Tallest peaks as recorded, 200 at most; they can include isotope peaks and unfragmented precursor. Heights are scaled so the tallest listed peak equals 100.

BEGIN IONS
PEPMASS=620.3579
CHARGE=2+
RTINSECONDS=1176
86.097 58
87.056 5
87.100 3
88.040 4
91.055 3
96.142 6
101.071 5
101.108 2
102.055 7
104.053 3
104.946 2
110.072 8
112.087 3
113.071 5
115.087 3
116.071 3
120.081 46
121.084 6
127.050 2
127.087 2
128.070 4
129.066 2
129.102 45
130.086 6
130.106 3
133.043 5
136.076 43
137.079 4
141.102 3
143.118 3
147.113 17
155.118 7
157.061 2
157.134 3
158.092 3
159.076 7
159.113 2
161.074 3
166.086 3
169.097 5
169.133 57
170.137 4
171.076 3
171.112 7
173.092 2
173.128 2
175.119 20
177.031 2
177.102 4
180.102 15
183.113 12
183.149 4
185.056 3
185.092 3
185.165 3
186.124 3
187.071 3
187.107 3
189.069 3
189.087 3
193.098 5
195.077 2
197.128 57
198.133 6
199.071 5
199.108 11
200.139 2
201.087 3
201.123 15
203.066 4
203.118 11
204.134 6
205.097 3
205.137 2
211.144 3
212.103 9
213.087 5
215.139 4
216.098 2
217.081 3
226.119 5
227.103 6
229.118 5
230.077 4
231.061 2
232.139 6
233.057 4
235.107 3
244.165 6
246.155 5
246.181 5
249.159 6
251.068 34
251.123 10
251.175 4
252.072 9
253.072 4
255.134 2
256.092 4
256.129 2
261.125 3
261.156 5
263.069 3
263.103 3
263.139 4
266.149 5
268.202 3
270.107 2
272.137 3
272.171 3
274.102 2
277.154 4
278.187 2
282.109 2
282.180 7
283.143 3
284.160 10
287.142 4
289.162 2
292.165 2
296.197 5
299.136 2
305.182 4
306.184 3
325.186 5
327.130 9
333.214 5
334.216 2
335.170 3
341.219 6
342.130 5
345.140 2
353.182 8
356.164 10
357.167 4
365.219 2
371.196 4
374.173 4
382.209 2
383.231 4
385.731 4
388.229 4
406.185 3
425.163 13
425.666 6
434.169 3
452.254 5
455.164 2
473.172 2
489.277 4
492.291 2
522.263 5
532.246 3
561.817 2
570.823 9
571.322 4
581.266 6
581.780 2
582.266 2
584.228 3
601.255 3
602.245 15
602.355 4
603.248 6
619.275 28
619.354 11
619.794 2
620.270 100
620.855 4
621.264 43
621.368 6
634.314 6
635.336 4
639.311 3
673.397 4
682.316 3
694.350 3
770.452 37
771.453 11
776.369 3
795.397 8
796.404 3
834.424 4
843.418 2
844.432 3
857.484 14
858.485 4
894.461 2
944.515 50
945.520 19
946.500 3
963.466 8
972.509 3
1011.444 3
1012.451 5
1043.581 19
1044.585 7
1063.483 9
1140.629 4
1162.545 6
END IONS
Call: VPVSSPALTVNR
ID confidence: firm
Calculated monoisotopic mass: 1238.6983 Da
Intensity explained: 31%
Bonds covered: 11 of 11
Peak annotations: 175.12 y1 +R; 289.16 y2 +N; 388.23 y3 +V; 489.28 y4 +T; 602.36 y5 +L; 673.40 y6 +A; 770.45 y7 +P; 385.73 y7++; 857.48 y8 +S; 944.52 y9 +S; 1043.58 y10 +V; 1140.63 y11 +P; 570.82 y11++; 197.13 b2 +VP; 296.20 b3 +V; 383.23 b4 +S; 158.09 y1-NH3; 272.14 y2-NH3; 561.82 y11-H2O++; 278.19 b3-H2O; 365.22 b4-H2O; 452.25 b5-H2O; 169.13 a2; 268.20 a3; 256.13 internal SPA; 266.15 internal PVS-H2O; 282.18 internal PAL; 284.16 internal PVS; 86.10 Imm-L/I; 87.06 Imm-N; 112.09 Imm-R-NH3; 87.10 Imm-L/I M+1; 170.14 a2 M+1; 198.13 b2 M+1; 571.32 y11++ M+1; 771.45 y7 M+1; 858.49 y8 M+1; 945.52 y9 M+1; 1044.59 y10 M+1

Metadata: Proteins of the sea anemone Heteractis magnifica tentacle and column were profiled by integrating transcriptome and shotgun proteomics to catalogue venom and functional protein families. This deposit holds tissue proteome runs; the tissues were compared descriptively. Conditions of this sample: organism: Heteractis magnifica; material: tentacle tissue. The protease here was trypsin. Instrument: Q Exactive; fragmentation: HCD.